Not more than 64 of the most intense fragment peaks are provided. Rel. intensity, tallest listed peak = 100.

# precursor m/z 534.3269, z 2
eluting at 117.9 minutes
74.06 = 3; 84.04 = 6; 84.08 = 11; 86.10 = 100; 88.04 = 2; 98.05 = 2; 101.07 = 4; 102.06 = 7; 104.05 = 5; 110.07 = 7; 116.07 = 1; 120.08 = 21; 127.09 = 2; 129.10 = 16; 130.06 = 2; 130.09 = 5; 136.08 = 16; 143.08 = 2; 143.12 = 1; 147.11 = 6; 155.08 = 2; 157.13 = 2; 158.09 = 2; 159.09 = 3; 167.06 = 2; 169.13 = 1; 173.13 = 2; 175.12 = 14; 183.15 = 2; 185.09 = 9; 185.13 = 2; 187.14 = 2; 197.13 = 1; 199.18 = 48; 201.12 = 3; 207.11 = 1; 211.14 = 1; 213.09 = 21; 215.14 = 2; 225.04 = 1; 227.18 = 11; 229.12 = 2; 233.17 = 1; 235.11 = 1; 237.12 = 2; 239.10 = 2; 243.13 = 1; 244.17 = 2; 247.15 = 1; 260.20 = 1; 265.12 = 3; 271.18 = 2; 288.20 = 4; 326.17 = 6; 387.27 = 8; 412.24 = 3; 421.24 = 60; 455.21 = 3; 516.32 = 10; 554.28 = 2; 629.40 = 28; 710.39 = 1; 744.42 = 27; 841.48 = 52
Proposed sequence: LLPDLEVLR
Certainty: 99%
Modified residues: none; Precursor error: +0.6 ppm; Share of listed intensity explained: 76%; Cleavages seen: 7 of 8; Protein match: Envoplakin (EVPL, Q92817); Position in protein: 1234-1242; Protein's organism: Homo sapiens; Neutral mass: 1066.639 Da; Order not fixed by the main ion series: none
Fragment ions:
74.06 = 3 "?"; 84.04 = 6 "Imm-E-H2O"; 84.08 = 11 "?"; 86.10 = 100 "Imm-L/I"; 88.04 = 2 "Imm-D"; 98.05 = 2 "?"; 101.07 = 4 "?"; 102.06 = 7 "Imm-E"; 104.05 = 5 "?"; 110.07 = 7 "?"; 116.07 = 1 "?"; 120.08 = 21 "?"; 127.09 = 2 "?"; 129.10 = 16 "?"; 130.06 = 2 "?"; 130.09 = 5 "?"; 136.08 = 16 "?"; 143.08 = 2 "?"; 143.12 = 1 "?"; 147.11 = 6 "?"; 155.08 = 2 "?"; 157.13 = 2 "?"; 158.09 = 2 "y1-NH3"; 159.09 = 3 "?"; 167.06 = 2 "?"; 169.13 = 1 "?"; 173.13 = 2 "?"; 175.12 = 14 "y1"; 183.15 = 2 "LP-CO internal"; 185.09 = 9 "PD-CO internal"; 185.13 = 2 "?"; 187.14 = 2 "?"; 197.13 = 1 "?"; 199.18 = 48 "a2"; 201.12 = 3 "DL-CO internal"; 207.11 = 1 "?"; 211.14 = 1 "LP internal"; 213.09 = 21 "PD internal"; 215.14 = 2 "LE-CO internal"; 225.04 = 1 "?"; 227.18 = 11 "b2"; 229.12 = 2 "DL internal"; 233.17 = 1 "?"; 235.11 = 1 "?"; 237.12 = 2 "?"; 239.10 = 2 "?"; 243.13 = 1 "LE internal"; 244.17 = 2 "?"; 247.15 = 1 "?"; 260.20 = 1 "?"; 265.12 = 3 "?"; 271.18 = 2 "y2-NH3"; 288.20 = 4 "y2"; 326.17 = 6 "LPD internal"; 387.27 = 8 "y3"; 412.24 = 3 "y7-H2O 2+"; 421.24 = 60 "y7 2+"; 455.21 = 3 "PDLE internal"; 516.32 = 10 "y4"; 554.28 = 2 "PDLEV internal"; 629.40 = 28 "y5"; 710.39 = 1 "?"; 744.42 = 27 "y6"; 841.48 = 52 "y7"

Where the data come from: Species in the dataset: Homo sapiens and Mus musculus. Proteins were proteolysed with trypsin. Instrument for these spectra: Q Exactive.